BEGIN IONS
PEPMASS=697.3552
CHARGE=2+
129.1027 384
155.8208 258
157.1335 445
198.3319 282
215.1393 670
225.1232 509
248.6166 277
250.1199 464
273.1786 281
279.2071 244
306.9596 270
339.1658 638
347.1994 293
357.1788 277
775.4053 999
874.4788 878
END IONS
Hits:
1. ELNYVQSNVTAR (very likely, 90%)
Observed mass: 1392.696 Da
Peak assignments: 775.41 (y(7)+), 874.48 (y(8)+), 215.14 (a(2)+), 339.17 (b(3)-H2O+), 225.12 (b(2)-H2O+), 347.20 (y(3)+), 357.18 (b(3)+)

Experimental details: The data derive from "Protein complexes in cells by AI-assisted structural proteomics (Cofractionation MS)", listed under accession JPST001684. The biological source of the sample is Bacillus subtilis subsp. subtilis str. 168. Conditions of this sample: strain: 168. Proteins were cut into peptides with trypsin. Mass spectrometer used: Q Exactive.